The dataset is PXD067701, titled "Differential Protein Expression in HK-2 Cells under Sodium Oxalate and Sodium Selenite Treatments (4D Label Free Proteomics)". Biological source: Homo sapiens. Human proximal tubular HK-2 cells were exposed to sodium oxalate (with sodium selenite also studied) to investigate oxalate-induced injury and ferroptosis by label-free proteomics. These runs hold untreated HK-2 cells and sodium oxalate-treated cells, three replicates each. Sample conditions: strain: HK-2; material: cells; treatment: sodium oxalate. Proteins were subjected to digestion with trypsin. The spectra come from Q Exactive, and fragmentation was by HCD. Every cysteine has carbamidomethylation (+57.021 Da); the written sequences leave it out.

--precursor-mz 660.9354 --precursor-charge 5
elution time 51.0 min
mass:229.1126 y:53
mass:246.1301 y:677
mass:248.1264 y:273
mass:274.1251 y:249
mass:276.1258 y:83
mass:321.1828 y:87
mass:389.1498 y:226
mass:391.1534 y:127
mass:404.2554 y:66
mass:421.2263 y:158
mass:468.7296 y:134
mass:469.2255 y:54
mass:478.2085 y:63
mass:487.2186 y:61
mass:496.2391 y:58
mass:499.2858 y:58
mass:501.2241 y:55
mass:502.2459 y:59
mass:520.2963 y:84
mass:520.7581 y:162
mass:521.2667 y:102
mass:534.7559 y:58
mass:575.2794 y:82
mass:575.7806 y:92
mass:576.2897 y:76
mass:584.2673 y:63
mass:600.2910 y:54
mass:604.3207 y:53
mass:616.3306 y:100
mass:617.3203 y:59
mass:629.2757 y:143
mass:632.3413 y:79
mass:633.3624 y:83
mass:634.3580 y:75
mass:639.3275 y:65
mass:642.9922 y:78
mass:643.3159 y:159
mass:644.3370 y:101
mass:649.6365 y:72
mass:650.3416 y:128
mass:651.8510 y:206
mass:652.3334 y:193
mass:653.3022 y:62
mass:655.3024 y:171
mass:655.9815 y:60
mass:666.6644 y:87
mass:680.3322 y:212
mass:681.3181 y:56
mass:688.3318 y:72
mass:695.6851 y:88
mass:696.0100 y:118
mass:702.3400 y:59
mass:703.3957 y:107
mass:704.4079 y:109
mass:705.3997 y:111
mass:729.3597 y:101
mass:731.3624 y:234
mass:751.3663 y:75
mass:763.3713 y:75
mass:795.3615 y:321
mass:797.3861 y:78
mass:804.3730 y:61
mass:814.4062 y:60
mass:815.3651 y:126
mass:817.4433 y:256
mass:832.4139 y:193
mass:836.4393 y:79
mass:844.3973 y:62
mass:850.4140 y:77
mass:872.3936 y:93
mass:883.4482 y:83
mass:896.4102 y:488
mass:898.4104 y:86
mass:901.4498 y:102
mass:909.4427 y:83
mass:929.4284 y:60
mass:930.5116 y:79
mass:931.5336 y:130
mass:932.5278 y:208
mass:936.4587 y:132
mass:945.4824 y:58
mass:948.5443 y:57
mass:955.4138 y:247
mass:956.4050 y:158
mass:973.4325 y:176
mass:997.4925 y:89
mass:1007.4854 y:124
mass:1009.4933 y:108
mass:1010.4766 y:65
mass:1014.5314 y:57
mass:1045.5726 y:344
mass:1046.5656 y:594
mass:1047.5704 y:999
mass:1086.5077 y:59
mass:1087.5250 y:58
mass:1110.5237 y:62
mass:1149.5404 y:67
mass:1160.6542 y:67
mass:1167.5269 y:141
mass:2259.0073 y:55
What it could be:
  KEIQWESLTTSAAEGAHPSPLMPHENPASGK (prob. 0.90)
Calculated monoisotopic mass: 3299.5881 Da
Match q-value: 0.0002
Taxon: Homo sapiens
Precursor neutral mass: 3299.641 Da
Fragment annotation:
y9++: 468.7296
b4+: 499.2858
y17+++: 576.2897
b10-NH3++: 600.2910
y12++: 639.3275
y19+++: 642.9922
b11-H2O++: 643.3159
b11++: 652.3334
y20+++: 666.6644
y7+: 702.3400
y22+++: 729.3597
y14++: 731.3624
b6-NH3+: 797.3861
b6+: 814.4062
b7-H2O+: 883.4482
b7+: 901.4498
y9+: 936.4587
b8-NH3+: 997.4925
b8+: 1014.5314